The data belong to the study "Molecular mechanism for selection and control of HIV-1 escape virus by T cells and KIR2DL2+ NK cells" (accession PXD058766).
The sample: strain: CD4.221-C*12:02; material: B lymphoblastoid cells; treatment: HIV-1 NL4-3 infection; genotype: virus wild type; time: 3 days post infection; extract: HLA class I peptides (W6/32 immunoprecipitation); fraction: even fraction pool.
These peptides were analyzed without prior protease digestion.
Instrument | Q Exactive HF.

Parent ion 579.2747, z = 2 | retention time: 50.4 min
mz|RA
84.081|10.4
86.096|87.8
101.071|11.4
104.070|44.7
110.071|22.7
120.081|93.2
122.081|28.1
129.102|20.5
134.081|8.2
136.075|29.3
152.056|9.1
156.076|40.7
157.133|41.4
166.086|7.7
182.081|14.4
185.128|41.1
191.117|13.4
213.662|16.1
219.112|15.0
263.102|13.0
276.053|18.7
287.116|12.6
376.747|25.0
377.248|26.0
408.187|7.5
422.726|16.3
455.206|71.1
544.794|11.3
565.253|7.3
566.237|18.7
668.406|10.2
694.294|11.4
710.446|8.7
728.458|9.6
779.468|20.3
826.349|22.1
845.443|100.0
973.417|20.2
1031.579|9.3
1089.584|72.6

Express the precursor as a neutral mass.
1156.535 Da, i.e. (m/z − 1.00728) × 2.

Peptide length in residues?
It contains 10 residues.

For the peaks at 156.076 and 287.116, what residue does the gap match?
gap=131.040; residue=methionine (M); residue mass=131.040

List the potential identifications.
  LAFDQQPAMH [near certain]

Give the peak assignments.
imm F	120.081
imm L/I	86.096
y4	455.206
a2	157.133
b2	185.128
y1	156.076
imm H	110.071
y7	826.349
y8	973.417
y5-NH3	566.237
int. AF	219.112
int. AF-CO	191.117
int. FD	263.102
y2	287.116
imm Q	101.071
y6-NH3	694.294

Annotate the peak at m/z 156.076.
Ion y1 is the peak at m/z 156.076: the last residue (H), charge 1+.

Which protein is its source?
Centromere protein F (CENPF, P49454, Homo sapiens), residues 785 to 794.

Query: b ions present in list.
b2.

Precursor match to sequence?
Calculation gives m/z 579.2740, hence an error of +1.1 ppm.